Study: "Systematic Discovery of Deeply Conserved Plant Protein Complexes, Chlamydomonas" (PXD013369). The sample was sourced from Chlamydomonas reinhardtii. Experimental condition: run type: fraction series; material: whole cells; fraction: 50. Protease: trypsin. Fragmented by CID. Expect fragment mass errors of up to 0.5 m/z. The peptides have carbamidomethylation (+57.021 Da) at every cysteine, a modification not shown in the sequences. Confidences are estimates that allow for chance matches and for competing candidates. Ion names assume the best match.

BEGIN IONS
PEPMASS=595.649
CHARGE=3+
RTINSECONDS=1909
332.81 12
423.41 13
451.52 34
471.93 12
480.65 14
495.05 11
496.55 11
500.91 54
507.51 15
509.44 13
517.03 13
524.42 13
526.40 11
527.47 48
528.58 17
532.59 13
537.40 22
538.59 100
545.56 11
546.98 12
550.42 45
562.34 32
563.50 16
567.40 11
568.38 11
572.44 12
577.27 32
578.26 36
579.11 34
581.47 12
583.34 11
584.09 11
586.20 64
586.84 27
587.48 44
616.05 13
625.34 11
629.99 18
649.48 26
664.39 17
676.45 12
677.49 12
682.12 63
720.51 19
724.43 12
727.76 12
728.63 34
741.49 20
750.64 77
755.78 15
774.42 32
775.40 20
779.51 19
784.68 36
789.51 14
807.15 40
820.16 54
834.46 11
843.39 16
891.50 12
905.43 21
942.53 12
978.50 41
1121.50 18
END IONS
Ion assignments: 527.47 y5; 664.39 y6; 779.51 y7; 942.53 y8; 471.93 y8++; 507.51 y9++; 682.12 y12++; 750.64 y13++; 500.91 y13+++; 807.15 y14++; 538.59 y14+++; 562.34 y15+++; 423.41 b4; 586.20 b5; 843.39 b8; 1121.50 b10; 629.99 b11++; 727.76 b13++; 784.68 b14++; 820.16 b15++; 509.44 y5-H2O; 568.38 b5-H2O; 528.58 y5 isotope
Peptide matches:
1. TALHYSVAYDHPVIAK [confident, 99%]
Mods: none; Theoretical neutral mass: 1783.9257 Da; Intensity explained: 49%; Bonds covered: 13 of 15; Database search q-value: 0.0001; Protein's organism: Chlamydomonas reinhardtii